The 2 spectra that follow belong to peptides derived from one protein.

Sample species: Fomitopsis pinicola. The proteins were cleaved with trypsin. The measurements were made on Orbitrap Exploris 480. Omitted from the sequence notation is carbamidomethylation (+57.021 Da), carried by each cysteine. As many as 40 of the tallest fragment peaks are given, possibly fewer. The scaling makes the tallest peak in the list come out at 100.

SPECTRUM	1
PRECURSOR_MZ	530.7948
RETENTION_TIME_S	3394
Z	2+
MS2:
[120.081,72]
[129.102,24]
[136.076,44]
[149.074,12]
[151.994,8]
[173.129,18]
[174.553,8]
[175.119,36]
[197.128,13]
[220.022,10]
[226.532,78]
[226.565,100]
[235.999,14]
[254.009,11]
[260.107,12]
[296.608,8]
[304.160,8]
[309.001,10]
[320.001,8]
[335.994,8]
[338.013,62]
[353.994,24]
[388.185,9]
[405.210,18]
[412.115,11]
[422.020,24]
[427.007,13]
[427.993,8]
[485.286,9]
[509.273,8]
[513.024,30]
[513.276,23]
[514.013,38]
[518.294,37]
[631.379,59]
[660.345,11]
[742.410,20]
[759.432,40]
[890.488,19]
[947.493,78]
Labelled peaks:
y8	947.493
y5	631.379
y6	759.432
y4	518.294
y1	175.119
y6-NH3	742.410
y7	890.488
y3	405.210
y3-NH3	388.185
y2	304.160
Candidate: IGMQLLTER, probability 99%

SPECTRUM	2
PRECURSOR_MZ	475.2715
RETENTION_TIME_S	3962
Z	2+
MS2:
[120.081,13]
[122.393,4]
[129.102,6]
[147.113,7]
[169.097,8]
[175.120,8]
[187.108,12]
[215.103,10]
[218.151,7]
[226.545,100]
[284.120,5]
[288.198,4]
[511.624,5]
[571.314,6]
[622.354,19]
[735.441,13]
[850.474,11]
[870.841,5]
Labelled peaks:
y6	622.354
Imm-F	120.081
y7	735.441
a2	187.108
y8	850.474
b2	215.103
y1	147.113
y2	218.151
y1-H2O	129.102
Candidate: VDIFSGLAK, probability 99%

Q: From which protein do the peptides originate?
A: Cytochrome P450 (FOMPIDRAFT_1163803, S8E8C6, Fomitopsis schrenkii).

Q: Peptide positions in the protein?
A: VDIFSGLAK (160-168), IGMQLLTER (244-252).

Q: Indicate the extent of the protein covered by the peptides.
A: Coverage: 18 of 529 residues, 3%.